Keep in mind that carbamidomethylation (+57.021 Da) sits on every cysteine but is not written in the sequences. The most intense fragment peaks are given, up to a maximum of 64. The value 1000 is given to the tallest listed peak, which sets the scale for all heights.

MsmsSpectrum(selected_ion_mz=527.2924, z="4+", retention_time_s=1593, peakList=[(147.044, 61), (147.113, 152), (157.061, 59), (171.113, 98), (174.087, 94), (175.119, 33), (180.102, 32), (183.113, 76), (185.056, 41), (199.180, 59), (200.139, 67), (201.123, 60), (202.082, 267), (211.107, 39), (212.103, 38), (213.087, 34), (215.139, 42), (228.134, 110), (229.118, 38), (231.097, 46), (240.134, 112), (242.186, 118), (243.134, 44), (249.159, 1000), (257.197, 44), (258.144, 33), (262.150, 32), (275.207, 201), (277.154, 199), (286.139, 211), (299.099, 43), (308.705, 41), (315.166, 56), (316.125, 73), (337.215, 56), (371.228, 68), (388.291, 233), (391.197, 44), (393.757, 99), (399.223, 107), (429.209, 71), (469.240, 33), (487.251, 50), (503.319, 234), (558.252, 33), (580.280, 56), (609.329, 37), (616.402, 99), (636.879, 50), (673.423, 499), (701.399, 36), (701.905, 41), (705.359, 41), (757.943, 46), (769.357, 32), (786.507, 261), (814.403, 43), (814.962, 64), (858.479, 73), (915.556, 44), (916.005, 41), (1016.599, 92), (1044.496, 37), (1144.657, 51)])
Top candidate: YLNSNLEKQTELGLDLKK (high, 99%)
Elemental formula: C93H156N24O31 | Calculated monoisotopic mass: 2105.1368 Da | Precursor mass error: +1.7 ppm | Share of listed intensity explained: 87% | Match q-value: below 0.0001 | Species: Aliivibrio salmonicida | Order taken from the database: Y1-L2
Identified fragments:
- y1, 147.113
- internal LG, 171.113
- internal NS-CO, 174.087
- internal LN-CO, 200.139
- internal LD-CO, 201.123
- internal NS, 202.082
- internal TE-H2O, 213.087
- internal LE-CO, 215.139
- internal LN, 228.134
- internal LD, 229.118
- internal TE, 231.097
- internal EK-H2O, 240.134
- internal LK, 242.186
- internal LE, 243.134
- a2, 249.159
- y2-H2O, 257.197
- internal EK, 258.144
- y2, 275.207
- b2, 277.154
- internal GLD, 286.139
- y5(2+), 308.705
- internal LNS, 315.166
- internal NSN, 316.125
- y6(2+), 337.215
- internal LEK, 371.228
- y3, 388.291
- b3, 391.197
- y7(2+), 393.757
- internal LGLD, 399.223
- internal LNSN, 429.209
- internal EKQT, 487.251
- y4, 503.319
- y5, 616.402
- y11(2+), 636.879
- y6, 673.423
- y12(2+), 701.399
- y12(2+) 13C, 701.905
- b6, 705.359
- y13(2+), 757.943
- y7, 786.507
- y14(2+), 814.962
- y15(2+), 858.479
- y8, 915.556
- y9, 1016.599
- y10, 1144.657

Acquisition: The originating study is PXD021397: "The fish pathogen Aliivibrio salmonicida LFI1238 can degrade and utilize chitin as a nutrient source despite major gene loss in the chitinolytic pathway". Species of origin: Aliivibrio salmonicida LFI1238. Sample details: strain: LFI1238; medium: minimal medium with 1% beta-chitin as sole carbon source; time: mid-exponential phase. Protein cleavage by trypsin. MS instrument: Q Exactive | fragmentation: HCD.